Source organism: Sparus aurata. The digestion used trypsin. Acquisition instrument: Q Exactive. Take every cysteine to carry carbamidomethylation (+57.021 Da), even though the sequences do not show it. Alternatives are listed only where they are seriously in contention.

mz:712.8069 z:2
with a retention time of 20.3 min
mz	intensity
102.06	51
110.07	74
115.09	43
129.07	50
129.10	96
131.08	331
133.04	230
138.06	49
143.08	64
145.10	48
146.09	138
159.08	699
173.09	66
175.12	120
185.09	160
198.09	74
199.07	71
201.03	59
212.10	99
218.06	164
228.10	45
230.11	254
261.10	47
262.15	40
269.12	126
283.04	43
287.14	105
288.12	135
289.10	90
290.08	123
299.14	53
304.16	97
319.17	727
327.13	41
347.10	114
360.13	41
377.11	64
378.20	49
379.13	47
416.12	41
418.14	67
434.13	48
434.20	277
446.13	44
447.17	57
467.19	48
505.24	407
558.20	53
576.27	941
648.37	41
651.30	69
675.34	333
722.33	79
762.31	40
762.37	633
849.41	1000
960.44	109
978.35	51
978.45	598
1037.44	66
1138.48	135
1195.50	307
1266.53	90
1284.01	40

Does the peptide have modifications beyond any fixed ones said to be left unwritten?
No, there is none to report.

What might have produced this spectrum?
SAAGCESSVAADGSR, firm, 99%

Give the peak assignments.
imm(E) at 102.06, AA-28 internal at 115.09, AG internal at 129.07, a2 at 131.08, imm(C(cam)) at 133.04, AA internal at 143.08, b2 at 159.08, y1 at 175.12, b3-18 at 212.10, GC internal at 218.06, b3 at 230.11, y2 at 262.15, b4-18 at 269.12, b4 at 287.14, AGC internal at 289.10, CE internal at 290.08, y3 at 319.17, GCE internal at 347.10, AAGC internal at 360.13, CES internal at 377.11, AGCE internal at 418.14, GCES internal at 434.13, y4 at 434.20, b5 at 447.17, y5 at 505.24, b6-18 at 558.20, y6 at 576.27, y7 at 675.34, y8 at 762.37, y9 at 849.41, y10-18 at 960.44, y10 at 978.45, y11 at 1138.48, y12 at 1195.50, y13 at 1266.53

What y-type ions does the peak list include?
y1, y2, y3, y4, y5, y6, y7, y8, y9, y10, y11, y12 and y13.